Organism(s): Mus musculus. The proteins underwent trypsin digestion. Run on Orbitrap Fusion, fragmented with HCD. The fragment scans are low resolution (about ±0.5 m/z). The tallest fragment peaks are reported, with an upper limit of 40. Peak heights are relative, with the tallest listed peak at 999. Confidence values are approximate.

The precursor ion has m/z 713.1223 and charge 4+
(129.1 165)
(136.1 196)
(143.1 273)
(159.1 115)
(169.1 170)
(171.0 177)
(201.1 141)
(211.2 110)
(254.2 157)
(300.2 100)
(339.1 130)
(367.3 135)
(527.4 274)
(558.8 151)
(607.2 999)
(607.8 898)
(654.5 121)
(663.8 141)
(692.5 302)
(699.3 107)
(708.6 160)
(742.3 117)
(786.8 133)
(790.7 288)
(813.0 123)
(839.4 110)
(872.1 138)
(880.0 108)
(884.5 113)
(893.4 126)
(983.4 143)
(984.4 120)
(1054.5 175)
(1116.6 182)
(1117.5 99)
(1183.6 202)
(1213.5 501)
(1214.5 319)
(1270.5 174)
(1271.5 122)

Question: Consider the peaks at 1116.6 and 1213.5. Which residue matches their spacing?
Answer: They sit 96.9 apart, and that matches proline (P) (residue mass 97.1).

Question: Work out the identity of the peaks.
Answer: 1116.6 is y9; 558.8 is y9++; 1213.5 is y10 +P; 607.2 is y10++; 663.8 is y11++ +L; 692.5 is y12++ +G; 742.3 is y13++ +V; 790.7 is y14++ +P; 171.0 is b2 +GL; 300.2 is b3 +E; 983.4 is b8; 1054.5 is b9 +A; 1183.6 is b10 +E; 1270.5 is b11 +S; 143.1 is a2; 708.6 is precursor-H2O++++; 159.1 is Imm-W; 1117.5 is y9 M+1; 1214.5 is y10 M+1; 1271.5 is b11 M+1

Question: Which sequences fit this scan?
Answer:
1) GLEVERWLAESPVGLPPEEEDKLTR, probability 99%

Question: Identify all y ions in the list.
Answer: y9, y10, y11, y12, y13 and y14.